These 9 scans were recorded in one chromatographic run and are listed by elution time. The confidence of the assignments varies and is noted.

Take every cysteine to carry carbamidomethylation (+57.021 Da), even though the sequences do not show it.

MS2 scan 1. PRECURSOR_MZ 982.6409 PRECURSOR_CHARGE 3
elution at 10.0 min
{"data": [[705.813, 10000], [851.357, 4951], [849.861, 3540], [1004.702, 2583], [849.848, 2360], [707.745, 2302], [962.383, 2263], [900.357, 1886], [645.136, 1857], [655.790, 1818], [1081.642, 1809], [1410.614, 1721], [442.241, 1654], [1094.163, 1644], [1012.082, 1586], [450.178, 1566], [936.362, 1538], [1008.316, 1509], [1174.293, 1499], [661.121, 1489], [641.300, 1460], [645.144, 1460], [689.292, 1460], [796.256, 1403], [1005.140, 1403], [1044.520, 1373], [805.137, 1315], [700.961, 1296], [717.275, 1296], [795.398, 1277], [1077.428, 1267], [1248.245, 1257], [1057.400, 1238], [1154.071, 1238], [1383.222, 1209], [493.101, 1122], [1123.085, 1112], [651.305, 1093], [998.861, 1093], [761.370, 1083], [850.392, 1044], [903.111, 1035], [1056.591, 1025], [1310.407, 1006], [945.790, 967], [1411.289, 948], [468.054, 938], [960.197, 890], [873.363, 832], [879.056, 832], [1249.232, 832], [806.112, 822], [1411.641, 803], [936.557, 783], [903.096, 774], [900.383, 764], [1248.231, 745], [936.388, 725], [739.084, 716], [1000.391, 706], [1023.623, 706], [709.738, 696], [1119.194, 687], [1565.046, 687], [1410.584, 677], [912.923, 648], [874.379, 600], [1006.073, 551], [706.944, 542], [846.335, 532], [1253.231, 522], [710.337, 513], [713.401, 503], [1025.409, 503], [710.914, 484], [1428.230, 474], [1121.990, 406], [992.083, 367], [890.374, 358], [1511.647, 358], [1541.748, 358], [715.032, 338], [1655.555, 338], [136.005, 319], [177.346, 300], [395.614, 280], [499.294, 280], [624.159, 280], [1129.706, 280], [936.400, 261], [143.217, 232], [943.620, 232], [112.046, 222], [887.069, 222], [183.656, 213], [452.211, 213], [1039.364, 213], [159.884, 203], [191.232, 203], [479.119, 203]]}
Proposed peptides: no peptide assigned

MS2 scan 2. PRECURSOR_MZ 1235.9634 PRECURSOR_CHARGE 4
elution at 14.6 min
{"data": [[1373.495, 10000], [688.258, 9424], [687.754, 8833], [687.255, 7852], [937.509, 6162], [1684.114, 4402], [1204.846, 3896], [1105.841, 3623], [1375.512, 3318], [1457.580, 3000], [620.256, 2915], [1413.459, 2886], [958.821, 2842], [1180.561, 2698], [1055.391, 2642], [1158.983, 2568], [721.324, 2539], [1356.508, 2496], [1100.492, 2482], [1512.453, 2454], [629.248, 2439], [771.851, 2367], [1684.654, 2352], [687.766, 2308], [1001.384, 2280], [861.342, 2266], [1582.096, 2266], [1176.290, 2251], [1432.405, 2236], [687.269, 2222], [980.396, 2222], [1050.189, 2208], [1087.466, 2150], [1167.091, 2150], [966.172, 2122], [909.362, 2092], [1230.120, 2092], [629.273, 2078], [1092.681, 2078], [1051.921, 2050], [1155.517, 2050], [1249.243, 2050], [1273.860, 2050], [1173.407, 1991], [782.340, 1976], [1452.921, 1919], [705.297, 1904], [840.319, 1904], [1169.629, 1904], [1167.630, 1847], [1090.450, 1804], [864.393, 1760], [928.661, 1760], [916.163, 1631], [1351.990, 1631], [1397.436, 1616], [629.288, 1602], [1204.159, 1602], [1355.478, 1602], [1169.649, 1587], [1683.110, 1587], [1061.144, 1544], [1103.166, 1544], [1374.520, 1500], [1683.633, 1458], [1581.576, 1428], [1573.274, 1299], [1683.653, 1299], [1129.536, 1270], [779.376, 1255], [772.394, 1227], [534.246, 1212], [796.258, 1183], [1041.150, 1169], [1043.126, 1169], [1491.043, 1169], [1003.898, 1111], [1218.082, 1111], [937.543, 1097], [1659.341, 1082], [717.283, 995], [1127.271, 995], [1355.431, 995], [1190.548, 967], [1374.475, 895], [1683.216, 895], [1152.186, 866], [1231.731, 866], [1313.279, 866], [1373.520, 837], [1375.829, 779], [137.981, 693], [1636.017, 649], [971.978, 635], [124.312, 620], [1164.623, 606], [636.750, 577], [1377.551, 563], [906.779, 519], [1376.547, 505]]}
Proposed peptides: no confident match

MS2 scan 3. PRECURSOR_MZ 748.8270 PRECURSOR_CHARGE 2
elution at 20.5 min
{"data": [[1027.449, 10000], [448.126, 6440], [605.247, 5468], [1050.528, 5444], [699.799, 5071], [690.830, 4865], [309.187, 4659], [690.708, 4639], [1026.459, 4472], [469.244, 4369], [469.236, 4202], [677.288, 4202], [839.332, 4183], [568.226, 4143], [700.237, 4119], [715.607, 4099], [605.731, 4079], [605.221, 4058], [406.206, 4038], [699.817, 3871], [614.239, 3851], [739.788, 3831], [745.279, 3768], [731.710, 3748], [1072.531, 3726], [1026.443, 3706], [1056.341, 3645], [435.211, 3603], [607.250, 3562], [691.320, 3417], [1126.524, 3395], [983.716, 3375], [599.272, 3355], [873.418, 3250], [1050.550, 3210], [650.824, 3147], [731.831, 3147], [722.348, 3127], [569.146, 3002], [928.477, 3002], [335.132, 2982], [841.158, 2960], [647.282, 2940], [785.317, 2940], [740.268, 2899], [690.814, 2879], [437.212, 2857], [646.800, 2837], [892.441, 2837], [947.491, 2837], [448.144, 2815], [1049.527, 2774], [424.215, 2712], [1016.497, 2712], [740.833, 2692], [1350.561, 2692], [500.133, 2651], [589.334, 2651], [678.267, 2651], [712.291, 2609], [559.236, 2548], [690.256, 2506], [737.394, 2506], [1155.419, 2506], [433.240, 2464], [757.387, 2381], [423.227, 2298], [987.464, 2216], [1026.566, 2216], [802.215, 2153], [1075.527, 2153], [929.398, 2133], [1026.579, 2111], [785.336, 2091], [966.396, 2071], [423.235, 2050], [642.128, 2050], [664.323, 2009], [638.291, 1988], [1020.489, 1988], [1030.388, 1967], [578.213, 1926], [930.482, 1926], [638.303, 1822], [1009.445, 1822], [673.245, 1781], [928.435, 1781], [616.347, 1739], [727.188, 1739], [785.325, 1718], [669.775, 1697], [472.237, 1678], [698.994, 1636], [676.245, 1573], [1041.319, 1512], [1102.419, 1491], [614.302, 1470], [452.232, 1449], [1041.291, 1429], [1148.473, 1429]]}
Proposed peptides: no peptide assigned

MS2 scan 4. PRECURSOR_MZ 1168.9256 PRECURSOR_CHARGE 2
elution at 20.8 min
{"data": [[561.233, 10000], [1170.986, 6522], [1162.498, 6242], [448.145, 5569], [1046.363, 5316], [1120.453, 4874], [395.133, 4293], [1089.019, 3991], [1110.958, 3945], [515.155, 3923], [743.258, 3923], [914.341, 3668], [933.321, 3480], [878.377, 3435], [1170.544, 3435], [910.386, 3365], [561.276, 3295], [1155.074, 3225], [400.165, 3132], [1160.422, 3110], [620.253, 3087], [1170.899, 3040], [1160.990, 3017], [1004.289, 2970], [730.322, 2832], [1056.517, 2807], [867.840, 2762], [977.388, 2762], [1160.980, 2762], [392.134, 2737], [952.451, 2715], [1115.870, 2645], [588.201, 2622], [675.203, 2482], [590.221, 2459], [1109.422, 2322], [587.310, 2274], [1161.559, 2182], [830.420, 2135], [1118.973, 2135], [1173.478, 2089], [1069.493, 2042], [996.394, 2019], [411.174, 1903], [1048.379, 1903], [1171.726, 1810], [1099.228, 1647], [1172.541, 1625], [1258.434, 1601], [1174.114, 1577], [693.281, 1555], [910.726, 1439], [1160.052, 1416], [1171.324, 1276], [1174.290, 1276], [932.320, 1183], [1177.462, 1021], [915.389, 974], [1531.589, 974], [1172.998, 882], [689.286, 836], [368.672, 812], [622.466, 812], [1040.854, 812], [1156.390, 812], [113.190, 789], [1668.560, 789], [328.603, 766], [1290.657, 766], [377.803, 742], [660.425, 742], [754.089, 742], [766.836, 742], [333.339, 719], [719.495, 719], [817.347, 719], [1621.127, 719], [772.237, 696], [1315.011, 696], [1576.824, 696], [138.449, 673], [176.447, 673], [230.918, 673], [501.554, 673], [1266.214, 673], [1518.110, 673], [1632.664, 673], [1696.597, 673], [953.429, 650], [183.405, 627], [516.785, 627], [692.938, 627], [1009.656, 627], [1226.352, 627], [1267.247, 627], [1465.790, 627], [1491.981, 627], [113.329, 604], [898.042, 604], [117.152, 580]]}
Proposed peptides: unidentified

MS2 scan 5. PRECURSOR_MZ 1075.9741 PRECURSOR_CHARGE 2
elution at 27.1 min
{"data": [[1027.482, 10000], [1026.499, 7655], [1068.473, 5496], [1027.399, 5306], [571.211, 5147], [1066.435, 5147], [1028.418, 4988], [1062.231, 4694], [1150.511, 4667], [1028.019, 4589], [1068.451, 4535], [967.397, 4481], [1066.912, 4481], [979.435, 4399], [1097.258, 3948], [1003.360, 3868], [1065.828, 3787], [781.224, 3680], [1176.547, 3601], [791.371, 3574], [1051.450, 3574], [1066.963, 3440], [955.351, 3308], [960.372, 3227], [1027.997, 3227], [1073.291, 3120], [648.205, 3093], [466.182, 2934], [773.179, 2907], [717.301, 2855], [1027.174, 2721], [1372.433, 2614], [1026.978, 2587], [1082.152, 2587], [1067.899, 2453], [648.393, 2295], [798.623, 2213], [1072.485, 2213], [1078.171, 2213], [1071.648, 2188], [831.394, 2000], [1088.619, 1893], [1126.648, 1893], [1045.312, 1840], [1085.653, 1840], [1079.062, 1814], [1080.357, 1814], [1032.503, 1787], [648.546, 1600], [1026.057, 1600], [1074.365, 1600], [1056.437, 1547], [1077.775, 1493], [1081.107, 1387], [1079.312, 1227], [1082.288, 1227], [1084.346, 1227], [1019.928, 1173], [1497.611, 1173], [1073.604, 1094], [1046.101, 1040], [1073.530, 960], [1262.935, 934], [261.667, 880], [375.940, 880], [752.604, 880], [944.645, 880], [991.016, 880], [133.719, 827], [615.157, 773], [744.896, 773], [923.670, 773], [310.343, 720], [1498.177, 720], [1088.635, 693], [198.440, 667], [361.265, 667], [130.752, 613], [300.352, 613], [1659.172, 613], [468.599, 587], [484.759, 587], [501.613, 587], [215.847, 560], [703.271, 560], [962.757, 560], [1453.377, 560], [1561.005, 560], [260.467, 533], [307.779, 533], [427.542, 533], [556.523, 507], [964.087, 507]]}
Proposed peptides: not identified

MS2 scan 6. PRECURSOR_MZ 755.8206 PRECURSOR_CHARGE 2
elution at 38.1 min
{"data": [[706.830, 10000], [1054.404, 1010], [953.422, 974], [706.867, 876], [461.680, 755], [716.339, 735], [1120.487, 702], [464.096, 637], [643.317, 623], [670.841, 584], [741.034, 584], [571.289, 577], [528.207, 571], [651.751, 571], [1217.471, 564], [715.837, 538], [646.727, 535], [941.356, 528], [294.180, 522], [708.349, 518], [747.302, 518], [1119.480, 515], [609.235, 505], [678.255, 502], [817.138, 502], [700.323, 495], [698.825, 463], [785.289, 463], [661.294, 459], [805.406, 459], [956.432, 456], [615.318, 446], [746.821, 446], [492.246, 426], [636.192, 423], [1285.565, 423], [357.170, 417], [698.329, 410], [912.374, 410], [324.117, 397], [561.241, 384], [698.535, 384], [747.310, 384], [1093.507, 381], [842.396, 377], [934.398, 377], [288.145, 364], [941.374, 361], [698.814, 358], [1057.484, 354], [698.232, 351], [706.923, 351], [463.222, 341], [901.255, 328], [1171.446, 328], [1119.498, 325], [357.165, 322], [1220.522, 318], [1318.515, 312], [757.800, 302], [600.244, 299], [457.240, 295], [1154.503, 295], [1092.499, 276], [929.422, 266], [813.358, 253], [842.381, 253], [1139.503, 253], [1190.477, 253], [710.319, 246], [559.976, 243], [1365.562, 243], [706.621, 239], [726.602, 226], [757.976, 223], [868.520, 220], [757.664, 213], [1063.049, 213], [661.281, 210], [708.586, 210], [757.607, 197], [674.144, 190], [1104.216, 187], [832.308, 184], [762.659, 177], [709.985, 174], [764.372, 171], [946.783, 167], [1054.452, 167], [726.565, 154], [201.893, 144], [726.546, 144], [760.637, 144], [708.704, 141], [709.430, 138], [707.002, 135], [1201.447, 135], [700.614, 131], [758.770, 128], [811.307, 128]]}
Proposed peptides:
#1 RMS[Phospho]NELENYFK 0.40
Assignments: 288.145 -> b2, 294.180 -> y2, 357.170 -> b3-H3PO4, 457.240 -> y3, 461.680 -> b7-H2O++, 463.222 -> y7-NH3++, 571.289 -> y4, 600.244 -> b5-H3PO4, 609.235 -> b9++, 698.232 -> b5, 700.323 -> y5, 706.830 -> precursor-H3PO4++, 746.821 -> precursor-H2O++, 747.310 -> precursor-NH3++, 811.307 -> b6, 842.381 -> b7-H3PO4, 956.432 -> b8-H3PO4, 1054.404 -> b8, 1119.480 -> b9-H3PO4, 1120.487 -> b9-H3PO4 13C, 1217.471 -> b9

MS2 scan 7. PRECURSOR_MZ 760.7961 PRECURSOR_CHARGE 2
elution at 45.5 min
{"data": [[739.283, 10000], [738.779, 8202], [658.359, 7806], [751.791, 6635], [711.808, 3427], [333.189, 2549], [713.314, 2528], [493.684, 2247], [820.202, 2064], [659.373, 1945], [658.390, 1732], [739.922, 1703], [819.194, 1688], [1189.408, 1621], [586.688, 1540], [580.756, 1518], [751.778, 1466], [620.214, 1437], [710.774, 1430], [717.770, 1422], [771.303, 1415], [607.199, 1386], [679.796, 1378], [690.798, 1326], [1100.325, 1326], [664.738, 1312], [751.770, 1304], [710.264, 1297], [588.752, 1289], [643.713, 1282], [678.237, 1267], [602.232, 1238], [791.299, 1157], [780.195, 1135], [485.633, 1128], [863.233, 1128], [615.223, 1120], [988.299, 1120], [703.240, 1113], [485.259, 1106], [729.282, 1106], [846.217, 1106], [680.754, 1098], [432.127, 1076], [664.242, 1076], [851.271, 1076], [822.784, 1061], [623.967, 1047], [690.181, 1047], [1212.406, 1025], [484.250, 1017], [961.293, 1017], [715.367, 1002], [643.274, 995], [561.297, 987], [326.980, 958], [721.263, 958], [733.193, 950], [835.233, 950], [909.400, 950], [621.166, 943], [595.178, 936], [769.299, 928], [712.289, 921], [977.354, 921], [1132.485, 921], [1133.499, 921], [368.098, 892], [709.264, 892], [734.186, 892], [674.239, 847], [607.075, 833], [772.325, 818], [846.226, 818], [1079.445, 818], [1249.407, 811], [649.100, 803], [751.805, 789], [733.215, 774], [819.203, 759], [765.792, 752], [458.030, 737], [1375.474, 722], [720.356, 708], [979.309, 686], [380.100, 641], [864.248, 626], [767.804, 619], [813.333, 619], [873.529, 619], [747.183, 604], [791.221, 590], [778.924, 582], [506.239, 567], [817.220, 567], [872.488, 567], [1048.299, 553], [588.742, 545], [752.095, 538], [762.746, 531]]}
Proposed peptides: unassigned

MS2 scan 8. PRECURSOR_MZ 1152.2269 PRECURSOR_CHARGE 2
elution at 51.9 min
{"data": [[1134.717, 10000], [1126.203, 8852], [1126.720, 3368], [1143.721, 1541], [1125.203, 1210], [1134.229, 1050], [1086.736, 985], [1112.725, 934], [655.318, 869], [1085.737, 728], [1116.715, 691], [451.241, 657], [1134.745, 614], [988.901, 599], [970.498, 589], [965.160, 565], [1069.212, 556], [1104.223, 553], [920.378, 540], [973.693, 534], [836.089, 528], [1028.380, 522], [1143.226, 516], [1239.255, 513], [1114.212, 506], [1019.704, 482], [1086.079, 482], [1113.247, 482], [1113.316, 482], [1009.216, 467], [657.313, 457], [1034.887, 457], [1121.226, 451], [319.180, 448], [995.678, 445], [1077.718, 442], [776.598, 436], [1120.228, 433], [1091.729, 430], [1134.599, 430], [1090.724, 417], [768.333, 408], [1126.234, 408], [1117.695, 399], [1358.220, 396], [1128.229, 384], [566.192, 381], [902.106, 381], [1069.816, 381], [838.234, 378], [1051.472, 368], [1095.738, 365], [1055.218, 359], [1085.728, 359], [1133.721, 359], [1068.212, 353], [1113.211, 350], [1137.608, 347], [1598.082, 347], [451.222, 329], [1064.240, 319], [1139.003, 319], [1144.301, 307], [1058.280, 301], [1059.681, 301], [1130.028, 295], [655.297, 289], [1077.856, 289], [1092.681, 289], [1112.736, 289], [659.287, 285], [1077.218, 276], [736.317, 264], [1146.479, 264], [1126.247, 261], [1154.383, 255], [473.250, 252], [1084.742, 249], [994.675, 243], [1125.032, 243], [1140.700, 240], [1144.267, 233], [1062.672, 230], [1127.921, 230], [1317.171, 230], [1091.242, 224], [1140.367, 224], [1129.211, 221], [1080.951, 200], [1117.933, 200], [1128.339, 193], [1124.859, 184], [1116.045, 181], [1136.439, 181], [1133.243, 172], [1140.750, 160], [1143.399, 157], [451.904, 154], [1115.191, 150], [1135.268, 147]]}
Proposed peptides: no reliable match

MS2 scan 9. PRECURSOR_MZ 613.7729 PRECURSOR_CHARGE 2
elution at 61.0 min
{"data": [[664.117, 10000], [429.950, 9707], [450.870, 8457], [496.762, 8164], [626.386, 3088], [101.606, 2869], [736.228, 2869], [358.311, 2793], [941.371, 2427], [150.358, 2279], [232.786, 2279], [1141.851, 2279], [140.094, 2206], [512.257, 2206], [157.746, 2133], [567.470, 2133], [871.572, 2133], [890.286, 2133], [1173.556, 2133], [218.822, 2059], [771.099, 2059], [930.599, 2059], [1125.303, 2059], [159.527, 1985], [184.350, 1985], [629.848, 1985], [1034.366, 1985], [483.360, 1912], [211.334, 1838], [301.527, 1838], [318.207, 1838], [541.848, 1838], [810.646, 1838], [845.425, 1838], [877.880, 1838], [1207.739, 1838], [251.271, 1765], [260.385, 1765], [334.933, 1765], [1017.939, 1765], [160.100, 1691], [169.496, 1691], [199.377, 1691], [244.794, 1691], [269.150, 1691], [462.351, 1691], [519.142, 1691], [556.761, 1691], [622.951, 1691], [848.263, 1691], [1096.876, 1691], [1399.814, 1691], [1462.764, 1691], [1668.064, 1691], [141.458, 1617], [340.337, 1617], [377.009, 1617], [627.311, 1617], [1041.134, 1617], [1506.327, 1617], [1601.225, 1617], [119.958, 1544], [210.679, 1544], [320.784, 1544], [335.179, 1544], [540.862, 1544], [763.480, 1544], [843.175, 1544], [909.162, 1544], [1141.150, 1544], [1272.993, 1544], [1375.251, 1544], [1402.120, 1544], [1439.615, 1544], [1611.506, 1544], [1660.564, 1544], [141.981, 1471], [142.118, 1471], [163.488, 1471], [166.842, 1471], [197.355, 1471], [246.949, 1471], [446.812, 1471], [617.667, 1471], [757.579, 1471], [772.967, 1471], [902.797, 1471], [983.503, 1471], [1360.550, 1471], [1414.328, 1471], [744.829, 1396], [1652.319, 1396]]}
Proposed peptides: no reliable match

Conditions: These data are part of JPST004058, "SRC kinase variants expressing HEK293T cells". Sampled organism(s): Homo sapiens. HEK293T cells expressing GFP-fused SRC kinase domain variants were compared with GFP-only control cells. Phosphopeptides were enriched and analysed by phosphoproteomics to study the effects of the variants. Proteins were cut into peptides with trypsin.